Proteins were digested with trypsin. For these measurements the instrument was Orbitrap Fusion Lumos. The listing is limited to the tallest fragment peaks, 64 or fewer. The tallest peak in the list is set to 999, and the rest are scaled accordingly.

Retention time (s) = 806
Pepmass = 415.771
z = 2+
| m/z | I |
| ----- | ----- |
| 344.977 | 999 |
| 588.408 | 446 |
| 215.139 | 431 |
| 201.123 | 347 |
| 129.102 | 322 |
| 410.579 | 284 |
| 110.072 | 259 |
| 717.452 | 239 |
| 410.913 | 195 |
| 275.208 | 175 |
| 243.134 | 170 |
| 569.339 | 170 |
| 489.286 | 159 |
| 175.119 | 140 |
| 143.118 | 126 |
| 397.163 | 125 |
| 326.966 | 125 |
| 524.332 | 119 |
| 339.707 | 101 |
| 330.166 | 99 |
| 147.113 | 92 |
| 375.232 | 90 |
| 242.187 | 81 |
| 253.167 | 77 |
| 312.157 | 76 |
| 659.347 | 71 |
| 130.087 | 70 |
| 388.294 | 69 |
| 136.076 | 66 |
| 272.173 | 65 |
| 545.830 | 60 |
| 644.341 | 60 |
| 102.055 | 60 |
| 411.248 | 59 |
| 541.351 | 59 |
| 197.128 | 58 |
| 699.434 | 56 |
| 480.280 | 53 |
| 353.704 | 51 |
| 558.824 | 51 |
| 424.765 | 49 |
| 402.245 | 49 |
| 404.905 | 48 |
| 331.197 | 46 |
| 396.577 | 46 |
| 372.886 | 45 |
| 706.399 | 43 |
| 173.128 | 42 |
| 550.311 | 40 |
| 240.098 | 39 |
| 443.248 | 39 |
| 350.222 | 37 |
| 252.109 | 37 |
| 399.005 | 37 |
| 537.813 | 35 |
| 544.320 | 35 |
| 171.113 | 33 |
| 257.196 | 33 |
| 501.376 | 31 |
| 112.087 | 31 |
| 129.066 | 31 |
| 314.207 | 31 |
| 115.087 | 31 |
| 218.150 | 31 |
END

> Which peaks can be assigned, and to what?
* 147.113 = y1
* 275.208 = y2
* 388.294 = y3
* 501.376 = y4
* 588.408 = y5
* 717.452 = y6
* 243.134 = b2
* 330.166 = b3
* 443.248 = b4
* 129.102 = y1-H2O
* 130.087 = y1-NH3
* 257.196 = y2-H2O
* 699.434 = y6-H2O
* 350.222 = y6-H2O²⁺
* 312.157 = b3-H2O
* 215.139 = a2
* 314.207 = internal-SLI
* 102.055 = E immonium

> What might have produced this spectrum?
#1 LESLIKK (confidence 95%)

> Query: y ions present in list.
y1, y2, y3, y4, y5 and y6.